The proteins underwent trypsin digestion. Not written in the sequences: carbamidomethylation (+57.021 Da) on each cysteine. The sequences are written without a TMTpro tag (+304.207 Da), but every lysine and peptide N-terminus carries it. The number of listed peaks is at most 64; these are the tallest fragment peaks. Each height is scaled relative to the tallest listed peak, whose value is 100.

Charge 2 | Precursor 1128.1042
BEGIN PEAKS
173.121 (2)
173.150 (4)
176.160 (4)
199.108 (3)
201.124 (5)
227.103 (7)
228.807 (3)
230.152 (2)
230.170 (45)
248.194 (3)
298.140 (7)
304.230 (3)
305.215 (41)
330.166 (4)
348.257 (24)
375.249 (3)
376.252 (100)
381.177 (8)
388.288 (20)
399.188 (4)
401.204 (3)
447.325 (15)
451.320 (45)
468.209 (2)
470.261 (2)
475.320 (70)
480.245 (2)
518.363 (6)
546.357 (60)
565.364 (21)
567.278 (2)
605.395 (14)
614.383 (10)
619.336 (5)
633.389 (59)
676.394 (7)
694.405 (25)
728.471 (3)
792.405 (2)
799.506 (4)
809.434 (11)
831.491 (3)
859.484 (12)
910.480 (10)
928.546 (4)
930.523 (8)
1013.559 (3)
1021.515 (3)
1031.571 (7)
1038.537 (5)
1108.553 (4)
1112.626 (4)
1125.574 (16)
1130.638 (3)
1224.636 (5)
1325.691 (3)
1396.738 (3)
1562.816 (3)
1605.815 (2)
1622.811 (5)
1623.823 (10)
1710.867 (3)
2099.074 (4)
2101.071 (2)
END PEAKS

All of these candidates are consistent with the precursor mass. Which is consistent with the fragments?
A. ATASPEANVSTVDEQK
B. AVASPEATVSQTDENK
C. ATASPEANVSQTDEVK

The peptide is AVASPEATVSQTDENK (B). Totals of matched b and y ions: 2 for A, 18 for B and 2 for C.

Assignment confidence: 0.99
Explained peaks:
| m/z | ion |
|---|---|
| 199.108 | int. PE-CO |
| 201.124 | int. TV |
| 227.103 | int. PE |
| 298.140 | int. PEA |
| 305.215 | tag ion |
| 348.257 | a1+ |
| 376.252 | b1+ |
| 399.188 | int. PEAT |
| 401.204 | int. EATV |
| 447.325 | a2+ |
| 451.320 | y1+ |
| 475.320 | b2+ |
| 518.363 | a3+ |
| 546.357 | b3+ |
| 565.364 | y2+ |
| 605.395 | a4+ |
| 633.389 | b4+ |
| 676.394 | y3-H2O+ |
| 694.405 | y3+ |
| 792.405 | y4-NH3+ |
| 809.434 | y4+ |
| 831.491 | a6+ |
| 859.484 | b6+ |
| 910.480 | y5+ |
| 930.523 | b7+ |
| 1013.559 | b8-H2O+ |
| 1021.515 | y6-NH3+ |
| 1031.571 | b8+ |
| 1038.537 | y6+ |
| 1108.553 | y7-NH3+ |
| 1112.626 | b9-H2O+ |
| 1125.574 | y7+ |
| 1130.638 | b9+ |
| 1224.636 | y8+ |
| 1325.691 | y9+ |
| 1622.811 | y12+ |